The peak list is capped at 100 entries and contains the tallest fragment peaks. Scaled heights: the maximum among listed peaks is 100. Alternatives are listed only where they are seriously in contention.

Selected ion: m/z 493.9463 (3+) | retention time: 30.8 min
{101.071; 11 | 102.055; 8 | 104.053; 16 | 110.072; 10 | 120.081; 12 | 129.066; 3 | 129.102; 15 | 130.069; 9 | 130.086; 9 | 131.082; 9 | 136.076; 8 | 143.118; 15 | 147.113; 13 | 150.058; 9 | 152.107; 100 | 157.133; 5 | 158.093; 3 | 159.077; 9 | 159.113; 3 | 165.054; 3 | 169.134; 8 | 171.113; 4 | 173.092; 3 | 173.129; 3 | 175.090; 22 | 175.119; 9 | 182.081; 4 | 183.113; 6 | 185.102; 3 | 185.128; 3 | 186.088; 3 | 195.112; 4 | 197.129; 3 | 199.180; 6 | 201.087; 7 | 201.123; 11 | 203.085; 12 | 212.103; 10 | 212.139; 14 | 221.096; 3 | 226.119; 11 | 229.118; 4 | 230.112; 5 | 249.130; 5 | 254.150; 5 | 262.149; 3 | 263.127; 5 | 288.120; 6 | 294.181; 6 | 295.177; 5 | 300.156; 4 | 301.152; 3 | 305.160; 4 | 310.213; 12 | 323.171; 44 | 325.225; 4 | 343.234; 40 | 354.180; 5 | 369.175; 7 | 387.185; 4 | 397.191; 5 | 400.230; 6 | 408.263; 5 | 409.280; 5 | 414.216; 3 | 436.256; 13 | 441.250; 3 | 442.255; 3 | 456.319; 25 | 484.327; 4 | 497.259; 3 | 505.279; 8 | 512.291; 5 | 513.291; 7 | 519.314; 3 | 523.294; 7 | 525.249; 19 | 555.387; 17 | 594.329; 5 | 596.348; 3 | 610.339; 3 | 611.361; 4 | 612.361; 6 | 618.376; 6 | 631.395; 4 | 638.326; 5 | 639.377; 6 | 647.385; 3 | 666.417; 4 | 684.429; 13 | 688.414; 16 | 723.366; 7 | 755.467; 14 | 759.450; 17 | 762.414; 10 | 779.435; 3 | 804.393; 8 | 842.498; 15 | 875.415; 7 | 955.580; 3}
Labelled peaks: {"y1": 147.113, "y2": 343.234, "y3": 456.319, "y4": 555.387, "y5": 684.429, "y6": 755.467, "y7": 842.498, "y8": 955.580, "y11 2+": 639.377, "b2": 203.085, "b4": 397.191, "b5": 525.249, "y1-H2O": 129.102, "y1-NH3": 130.086, "y2-H2O": 325.225, "y5-H2O": 666.417, "a2": 175.090, "internal-SAE": 288.120, "internal-AEV": 300.156, "internal-PPQ": 323.171, "internal-SAEV": 387.185, "internal-VLK[Crotonyl]": 409.280, "internal-PPQI": 436.256, "Q immonium": 101.071, "E immonium": 102.055, "M immonium": 104.053}
Likeliest peptide: MAPPQISAEVLK[Crotonyl]K (confidence 0.99)
Elemental formula: C67H114N16O19S
Mass error: +0.3 ppm
Matched intensity: 39%
Protein: Chaperone protein DnaK (dnaK, P0A6Z0)
Protein positions: 110-122
Species: Escherichia coli
Order not shown by the fragments: M1-A2

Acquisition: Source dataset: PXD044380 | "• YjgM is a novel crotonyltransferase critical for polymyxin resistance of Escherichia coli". The sample originates from Escherichia coli. Sample details: material: whole-cell protein; genotype: wild type; extract: crotonyl-lysine peptide enrichment. Digestion was done with trypsin. For these measurements the instrument was Q Exactive and fragmentation was done by HCD.